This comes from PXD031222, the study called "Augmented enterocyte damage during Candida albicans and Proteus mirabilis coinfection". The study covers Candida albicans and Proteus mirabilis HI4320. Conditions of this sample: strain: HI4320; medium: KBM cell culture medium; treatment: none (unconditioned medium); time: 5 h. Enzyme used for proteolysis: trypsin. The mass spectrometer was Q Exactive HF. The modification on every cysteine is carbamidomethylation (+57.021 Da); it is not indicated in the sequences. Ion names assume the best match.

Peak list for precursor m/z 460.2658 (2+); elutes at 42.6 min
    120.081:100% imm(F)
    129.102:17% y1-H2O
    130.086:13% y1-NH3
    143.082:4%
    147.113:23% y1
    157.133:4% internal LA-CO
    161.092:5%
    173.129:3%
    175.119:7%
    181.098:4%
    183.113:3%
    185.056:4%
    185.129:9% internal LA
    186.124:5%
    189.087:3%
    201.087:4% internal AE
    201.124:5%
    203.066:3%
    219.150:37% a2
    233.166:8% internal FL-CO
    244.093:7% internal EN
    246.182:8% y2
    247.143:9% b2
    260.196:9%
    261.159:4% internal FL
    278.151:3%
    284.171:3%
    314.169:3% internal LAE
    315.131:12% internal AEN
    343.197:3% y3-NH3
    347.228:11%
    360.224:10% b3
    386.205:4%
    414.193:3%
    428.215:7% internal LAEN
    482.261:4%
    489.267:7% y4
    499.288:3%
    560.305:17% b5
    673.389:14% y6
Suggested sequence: VFLAENVK
Posterior probability: 99%
Elemental formula: C43H70N10O12; Mass error: -0.5 ppm; Bonds covered: 6 of 7; Precursor neutral mass: 918.517 Da; Residues whose order the peaks leave open: V1-F2